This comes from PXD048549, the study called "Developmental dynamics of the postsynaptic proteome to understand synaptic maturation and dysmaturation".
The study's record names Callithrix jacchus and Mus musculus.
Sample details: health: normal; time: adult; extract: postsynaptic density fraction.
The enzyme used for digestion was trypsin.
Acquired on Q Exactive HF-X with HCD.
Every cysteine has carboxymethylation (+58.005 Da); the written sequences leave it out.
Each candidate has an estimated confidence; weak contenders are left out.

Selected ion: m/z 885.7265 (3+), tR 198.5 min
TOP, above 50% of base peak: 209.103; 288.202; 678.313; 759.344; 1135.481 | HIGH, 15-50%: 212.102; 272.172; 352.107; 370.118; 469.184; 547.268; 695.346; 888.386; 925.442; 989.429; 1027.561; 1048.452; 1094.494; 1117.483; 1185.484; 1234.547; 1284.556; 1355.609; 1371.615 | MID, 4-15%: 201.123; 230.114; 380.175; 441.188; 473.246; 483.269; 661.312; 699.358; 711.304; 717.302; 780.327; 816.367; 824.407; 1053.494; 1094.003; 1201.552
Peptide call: HACVPVDFEEVHVSSNADEEDIR (almost certain)
PTMs: only the fixed ones | Mass error: +0.8 ppm | Measured neutral mass: 2654.158 Da | Order not fixed by the main ion series: H1-A2, P5-D7, F8-E10, S15-D18, E19-D21, I22-R23
Fragment annotation: {"y2+": 288.202, "y5+": 661.312, "y9+": 1048.452, "y10+": 1135.481, "y11+": 1234.547, "y12+": 1371.615, "y19++": 1094.003, "b2+": 209.103, "b3+": 370.118, "b4+": 469.184, "b7+": 780.327, "b10+": 1185.484, "b11+": 1284.556, "b12++": 711.304, "y10-H2O+": 1117.483, "b3-H2O+": 352.107, "b18-NH3++": 989.429, "a4+": 441.188, "int. PVDFEE": 717.302}